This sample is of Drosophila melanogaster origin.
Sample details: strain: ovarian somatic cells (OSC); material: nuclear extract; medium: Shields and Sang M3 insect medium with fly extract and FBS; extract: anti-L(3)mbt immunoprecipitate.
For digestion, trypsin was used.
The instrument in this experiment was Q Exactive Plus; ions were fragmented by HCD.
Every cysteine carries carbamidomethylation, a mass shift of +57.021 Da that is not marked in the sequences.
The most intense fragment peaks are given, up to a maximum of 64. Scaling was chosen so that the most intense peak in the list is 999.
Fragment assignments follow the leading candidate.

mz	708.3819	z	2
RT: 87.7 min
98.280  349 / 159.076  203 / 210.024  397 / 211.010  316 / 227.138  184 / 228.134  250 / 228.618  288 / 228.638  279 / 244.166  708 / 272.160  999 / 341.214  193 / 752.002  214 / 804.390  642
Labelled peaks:
mz,ion
244.166,y_2 +PK
804.390,y_7
159.076,b_2 +SA
272.160,b_3 +I
227.138,y_2-NH3
228.134,internal IN
Top candidate: SAIINISCALEPK
Est. probability: 0.90
Other possibilities: -
Formula: C61H106N16O20S
Calculated mass: 1414.7490 Da
Precursor mass error: +0.2 ppm
Backbone bonds with an ion: 4 of 12
From protein: Glucosidase 2 subunit beta (GCS2beta, Q9VJD1)
Position in protein: 498-510
Protein's organism: Drosophila melanogaster
Precursor neutral mass: 1414.749 Da